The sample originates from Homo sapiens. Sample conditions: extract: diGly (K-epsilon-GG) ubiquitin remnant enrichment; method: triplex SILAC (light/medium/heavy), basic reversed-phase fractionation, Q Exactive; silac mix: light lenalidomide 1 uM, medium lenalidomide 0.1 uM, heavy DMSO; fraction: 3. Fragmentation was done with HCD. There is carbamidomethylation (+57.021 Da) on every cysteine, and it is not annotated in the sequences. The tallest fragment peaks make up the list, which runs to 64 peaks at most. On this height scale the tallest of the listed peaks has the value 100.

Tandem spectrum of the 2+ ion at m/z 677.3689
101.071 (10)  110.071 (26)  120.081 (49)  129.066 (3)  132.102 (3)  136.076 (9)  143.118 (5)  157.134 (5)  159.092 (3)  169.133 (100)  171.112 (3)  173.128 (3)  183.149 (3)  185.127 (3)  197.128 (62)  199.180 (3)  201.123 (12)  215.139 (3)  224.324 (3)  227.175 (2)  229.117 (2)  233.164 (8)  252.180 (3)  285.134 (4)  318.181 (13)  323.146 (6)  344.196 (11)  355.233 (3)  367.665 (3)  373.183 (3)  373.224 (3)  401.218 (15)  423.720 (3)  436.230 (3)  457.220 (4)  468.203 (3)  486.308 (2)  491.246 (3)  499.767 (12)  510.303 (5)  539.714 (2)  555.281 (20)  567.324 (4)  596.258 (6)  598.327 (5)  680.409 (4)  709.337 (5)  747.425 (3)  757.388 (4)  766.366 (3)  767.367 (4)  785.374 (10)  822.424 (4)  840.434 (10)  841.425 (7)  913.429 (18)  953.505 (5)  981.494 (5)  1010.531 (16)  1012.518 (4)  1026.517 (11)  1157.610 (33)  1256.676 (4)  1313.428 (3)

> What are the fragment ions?
y1 +L: 132.102
y4 +HQL: 510.303
y5 +G: 567.324
y6 +L: 680.409
y7 +C: 840.434
y9 +GI: 1010.531
y10 +F: 1157.610
y11 +V: 1256.676
b2 +PV: 197.128
b3 +F: 344.196
b4 +G: 401.218
b9: 981.494
b9^2+: 491.246
b10^2+ +Q: 555.281
y2-H2O: 227.175
y3-H2O: 355.233
a2: 169.133
a4: 373.224
a9: 953.505
int GI-CO: 143.118
int GI: 171.112
int FGI: 318.181
int GHQ: 323.146
int LGHQ: 436.230
int CLGH: 468.203
immonium Q: 101.071
immonium H: 110.071
immonium F: 120.081

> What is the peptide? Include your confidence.
PVFGICLGHQLL
Confidence in the match: very strong

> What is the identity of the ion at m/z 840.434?
Ion: y7. m/z: 840.434. Corresponds to the last 7 residues (CLGHQLL), charge 1+.

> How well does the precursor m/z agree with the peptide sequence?
The m/z should be 677.3710 in theory, so the error is -3.1 ppm.

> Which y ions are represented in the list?
y1, y4, y5, y6, y7, y9, y10 and y11.

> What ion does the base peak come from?
m/z 169.133, ion a2, the first 2 residues (PV), charge 1+, minus CO.